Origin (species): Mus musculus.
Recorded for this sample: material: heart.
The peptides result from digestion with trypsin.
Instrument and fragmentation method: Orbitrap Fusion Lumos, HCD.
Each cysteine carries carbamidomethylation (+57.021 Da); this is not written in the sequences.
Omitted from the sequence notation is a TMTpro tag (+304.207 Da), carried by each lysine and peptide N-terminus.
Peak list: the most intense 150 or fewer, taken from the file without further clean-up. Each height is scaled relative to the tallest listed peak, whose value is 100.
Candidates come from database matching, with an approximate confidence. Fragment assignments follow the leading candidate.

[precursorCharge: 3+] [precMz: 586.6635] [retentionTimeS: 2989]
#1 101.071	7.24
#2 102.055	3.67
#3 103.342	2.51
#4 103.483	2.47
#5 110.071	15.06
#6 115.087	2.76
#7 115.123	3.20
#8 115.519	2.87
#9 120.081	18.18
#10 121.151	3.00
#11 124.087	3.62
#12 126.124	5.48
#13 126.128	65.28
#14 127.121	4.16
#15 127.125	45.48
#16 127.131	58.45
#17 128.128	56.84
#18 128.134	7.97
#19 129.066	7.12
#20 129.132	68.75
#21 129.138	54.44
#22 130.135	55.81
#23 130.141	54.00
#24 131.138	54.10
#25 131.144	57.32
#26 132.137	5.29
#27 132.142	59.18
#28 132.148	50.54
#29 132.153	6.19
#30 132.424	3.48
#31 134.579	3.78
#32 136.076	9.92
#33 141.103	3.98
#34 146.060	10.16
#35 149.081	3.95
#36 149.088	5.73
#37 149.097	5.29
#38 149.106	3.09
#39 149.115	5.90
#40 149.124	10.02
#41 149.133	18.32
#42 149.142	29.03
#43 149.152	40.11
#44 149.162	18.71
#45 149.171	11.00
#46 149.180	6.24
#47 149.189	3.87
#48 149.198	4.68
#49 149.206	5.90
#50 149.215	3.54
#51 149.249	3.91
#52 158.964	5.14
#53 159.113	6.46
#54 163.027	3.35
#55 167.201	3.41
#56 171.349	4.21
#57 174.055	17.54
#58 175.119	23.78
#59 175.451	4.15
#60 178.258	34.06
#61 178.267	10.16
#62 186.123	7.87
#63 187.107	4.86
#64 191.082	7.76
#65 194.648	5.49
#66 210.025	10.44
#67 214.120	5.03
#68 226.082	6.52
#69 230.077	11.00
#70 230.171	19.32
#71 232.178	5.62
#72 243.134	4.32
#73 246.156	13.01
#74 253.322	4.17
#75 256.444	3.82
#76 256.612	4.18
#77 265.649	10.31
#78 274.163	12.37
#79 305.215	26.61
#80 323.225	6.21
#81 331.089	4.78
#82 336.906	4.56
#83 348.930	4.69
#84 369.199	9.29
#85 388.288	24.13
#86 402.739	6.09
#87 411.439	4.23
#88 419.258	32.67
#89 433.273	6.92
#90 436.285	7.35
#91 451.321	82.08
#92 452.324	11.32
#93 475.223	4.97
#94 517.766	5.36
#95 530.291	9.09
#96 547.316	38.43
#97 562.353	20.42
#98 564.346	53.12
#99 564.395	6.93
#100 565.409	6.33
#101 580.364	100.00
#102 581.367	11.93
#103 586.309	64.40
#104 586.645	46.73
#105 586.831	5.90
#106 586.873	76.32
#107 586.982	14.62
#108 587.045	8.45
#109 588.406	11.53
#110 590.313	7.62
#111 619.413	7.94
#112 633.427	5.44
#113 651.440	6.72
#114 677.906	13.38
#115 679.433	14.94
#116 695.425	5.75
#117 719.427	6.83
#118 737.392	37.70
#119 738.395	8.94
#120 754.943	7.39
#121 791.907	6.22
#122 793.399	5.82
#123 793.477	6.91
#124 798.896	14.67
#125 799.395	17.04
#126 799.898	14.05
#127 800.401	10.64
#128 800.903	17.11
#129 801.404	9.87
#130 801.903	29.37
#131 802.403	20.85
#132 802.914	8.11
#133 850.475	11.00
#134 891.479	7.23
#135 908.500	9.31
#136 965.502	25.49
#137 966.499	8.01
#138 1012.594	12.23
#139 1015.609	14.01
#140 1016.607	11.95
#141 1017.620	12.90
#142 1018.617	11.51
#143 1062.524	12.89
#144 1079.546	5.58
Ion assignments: 580.364 y2, 451.321 y1, 129.132 tag reporter, 126.128 tag reporter, 132.142 tag reporter, 127.131 tag reporter, 131.144 tag reporter, 128.128 tag reporter, 130.135 tag reporter, 129.138 tag reporter, 131.138 tag reporter, 130.141 tag reporter, 132.148 tag reporter, 127.125 tag reporter, 547.316 b2, 737.392 b3, 419.258 b1, 305.215 intact tag, 965.502 b5, 562.353 y2-H2O, 679.433 y3, 1062.524 b6-NH3, 581.367 y2 iso1, 452.324 y1 iso1, 850.475 b4, 908.500 y5, 530.291 b2-NH3, 738.395 b3 iso1, 966.499 b5 iso1, 128.134 tag reporter, 101.071 Imm-Q, 891.479 y5-NH3, 793.477 y4, 132.153 tag reporter, 1079.546 b6, 126.124 tag reporter, 132.137 tag reporter, 127.121 tag reporter, 102.055 Imm-E
Candidate peptides:
- NQW(kyn)IDNVEK [0.90]
Molecular formula: C65[13C]14H126N16[15N]4O24
Monoisotopic mass: 1756.9605 Da
Matched intensity: 50%
Bond coverage: 8 of 8
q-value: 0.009
Protein: Vinculin (Vcl, Q64727)
Protein positions: 700-708
Organism: Mus musculus